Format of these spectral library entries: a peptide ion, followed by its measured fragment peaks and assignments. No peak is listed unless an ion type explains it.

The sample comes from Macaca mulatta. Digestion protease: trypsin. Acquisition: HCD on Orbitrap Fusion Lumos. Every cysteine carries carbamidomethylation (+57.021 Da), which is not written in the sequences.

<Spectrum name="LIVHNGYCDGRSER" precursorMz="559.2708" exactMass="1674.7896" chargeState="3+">
<ions>
<peak mz="175.12" relInt="10" label="y1"/>
<peak mz="199.18" relInt="54" label="a2"/>
<peak mz="209.14" relInt="4" label="int. VH-CO"/>
<peak mz="227.18" relInt="36" label="b2"/>
<peak mz="237.13" relInt="13" label="int. VH"/>
<peak mz="252.11" relInt="5" label="int. HN"/>
<peak mz="302.66" relInt="48" label="y5++"/>
<peak mz="351.18" relInt="3" label="int. VHN"/>
<peak mz="435.31" relInt="3" label="a4"/>
<peak mz="450.86" relInt="57" label="y11+++"/>
<peak mz="463.30" relInt="5" label="b4"/>
<peak mz="483.88" relInt="43" label="y12+++"/>
<peak mz="521.58" relInt="9" label="y13+++"/>
<peak mz="521.72" relInt="3" label="y8++"/>
<peak mz="550.23" relInt="21" label="y9++"/>
<peak mz="553.60" relInt="5" label="precursor-NH3+++"/>
<peak mz="587.29" relInt="3" label="y5-NH3"/>
<peak mz="598.74" relInt="7" label="y10-NH3++"/>
<peak mz="604.32" relInt="6" label="y5"/>
<peak mz="607.26" relInt="70" label="y10++"/>
<peak mz="666.78" relInt="3" label="y11-H2O++"/>
<peak mz="667.28" relInt="11" label="y11-NH3++"/>
<peak mz="675.78" relInt="79" label="y11++"/>
<peak mz="716.81" relInt="11" label="y12-NH3++"/>
<peak mz="725.32" relInt="100" label="y12++"/>
<peak mz="781.86" relInt="9" label="y13++"/>
<peak mz="862.35" relInt="2" label="y7-NH3"/>
<peak mz="1072.49" relInt="6" label="b9"/>
</ions>
</Spectrum>
Match confidence: 99%

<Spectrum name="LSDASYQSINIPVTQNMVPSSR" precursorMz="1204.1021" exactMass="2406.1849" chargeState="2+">
<ions>
<peak mz="175.12" relInt="2" label="y1"/>
<peak mz="292.13" relInt="3" label="int. YQ"/>
<peak mz="387.19" relInt="3" label="b4"/>
<peak mz="446.24" relInt="51" label="y4"/>
<peak mz="456.21" relInt="3" label="b5-H2O"/>
<peak mz="474.22" relInt="3" label="b5"/>
<peak mz="545.31" relInt="5" label="y5"/>
<peak mz="619.27" relInt="3" label="b6-H2O"/>
<peak mz="765.35" relInt="4" label="b7"/>
<peak mz="790.39" relInt="5" label="y7"/>
<peak mz="834.36" relInt="4" label="b8-H2O"/>
<peak mz="918.44" relInt="3" label="y8"/>
<peak mz="1019.51" relInt="7" label="y9"/>
<peak mz="1061.49" relInt="3" label="b10-H2O"/>
<peak mz="1062.47" relInt="3" label="b10-NH3"/>
<peak mz="1079.49" relInt="4" label="b10"/>
<peak mz="1192.58" relInt="8" label="b11"/>
<peak mz="1197.61" relInt="3" label="y11-H2O"/>
<peak mz="1198.59" relInt="3" label="y11-NH3"/>
<peak mz="1215.62" relInt="100" label="y11"/>
<peak mz="1328.70" relInt="12" label="y12"/>
<peak mz="1442.74" relInt="25" label="y13"/>
<peak mz="1555.82" relInt="9" label="y14"/>
<peak mz="1642.86" relInt="12" label="y15"/>
<peak mz="1643.86" relInt="15" label="y15 isotope"/>
<peak mz="1770.92" relInt="9" label="y16"/>
</ions>
</Spectrum>
Match confidence: 99%